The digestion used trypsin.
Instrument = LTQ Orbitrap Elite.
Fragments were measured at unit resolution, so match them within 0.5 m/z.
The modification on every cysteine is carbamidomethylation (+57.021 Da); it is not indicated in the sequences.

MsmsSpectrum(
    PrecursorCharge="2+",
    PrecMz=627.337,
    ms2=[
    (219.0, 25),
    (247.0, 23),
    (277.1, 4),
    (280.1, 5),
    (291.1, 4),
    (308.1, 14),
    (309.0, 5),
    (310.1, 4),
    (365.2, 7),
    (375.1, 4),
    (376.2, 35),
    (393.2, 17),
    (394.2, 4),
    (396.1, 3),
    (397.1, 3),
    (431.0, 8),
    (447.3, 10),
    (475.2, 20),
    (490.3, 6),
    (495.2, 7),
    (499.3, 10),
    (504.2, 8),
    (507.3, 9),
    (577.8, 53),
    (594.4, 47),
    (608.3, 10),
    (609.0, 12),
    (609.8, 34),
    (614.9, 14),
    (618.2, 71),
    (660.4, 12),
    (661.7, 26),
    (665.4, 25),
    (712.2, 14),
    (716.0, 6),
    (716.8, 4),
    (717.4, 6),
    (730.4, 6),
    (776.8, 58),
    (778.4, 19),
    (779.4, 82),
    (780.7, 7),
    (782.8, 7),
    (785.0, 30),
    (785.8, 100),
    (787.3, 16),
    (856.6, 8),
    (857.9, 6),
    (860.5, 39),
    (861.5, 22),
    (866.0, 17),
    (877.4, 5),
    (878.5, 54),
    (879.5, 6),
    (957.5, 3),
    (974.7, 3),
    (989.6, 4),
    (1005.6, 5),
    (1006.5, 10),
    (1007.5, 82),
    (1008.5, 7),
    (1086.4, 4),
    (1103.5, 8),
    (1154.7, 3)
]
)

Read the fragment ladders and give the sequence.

The precursor appears at m/z 627.337 with charge 2+; its neutral mass is 1252.659 Da.

Here is the y series, read from the C-terminus and starting from water plus a proton (19.018):
y2 280.1: +261.1 = tentatively C(+57.02) + T, or F + N, or M(+15.99) + N, order unknown
y3 393.2: +113.1 = L/I
y4 507.3: +114.1 = N
y5 594.4: +87.1 = S
y6 665.4: +71.0 = A
y7 779.4: +114.0 = N
y8 878.5: +99.1 = V
y9 1007.5: +129.0 = E
y10 1154.7: +147.2 = F
Difference between MH+ and the last y ion: 99.0 = V

b series (read from the N-terminus; start 1.007, a proton):
b2 247.0: +246.0 = tentatively D + M, or F + V, or M(+15.99) + V, order unknown
b3 376.2: +129.2 = E
b4 475.2: +99.0 = V
b6 660.4: +185.2 = tentatively A + N, or G + K/Q, order unknown
b ion 1103.5: +443.1 = a gap, not read here
From the end of the b ladder to the whole peptide (MH+, less water): 132.2 = a gap, not read here

The complement of y 280.1 lies 128.9 from b 1103.5: E

Sequence with mass gaps: VFEVNASNLE(132.2 Da). L stands for leucine or isoleucine, which have the same mass.

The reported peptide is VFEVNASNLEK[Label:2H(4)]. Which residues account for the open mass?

Gap 132.2 -> K[Label:2H(4)] (132.120)
The peptide's calculated mass is 1252.660 Da.

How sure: 99%
Matched peaks: y(2) = 280.1; y(3) = 393.2; y(4) = 507.3; y(5) = 594.4; y(6) = 665.4; y(7) = 779.4; y(8) = 878.5; y(9) = 1007.5; y(9) 2+ = 504.2; y(10) = 1154.7; y(10) 2+ = 577.8; b(2) = 247.0; b(3) = 376.2; b(4) = 475.2; b(6) = 660.4; b(10) = 1103.5; y(4)-NH3 = 490.3; y(8)-H2O 2+ = 431.0; y(9)-H2O = 989.6; b(7)-NH3 = 730.4; b(9)-NH3 = 957.5; b(10)-NH3 = 1086.4; a(2) = 219.0; a(4) = 447.3; precursor-H2O 2+ = 618.2; y(3) M+1 = 394.2; y(8) M+1 = 879.5; y(9) M+1 = 1008.5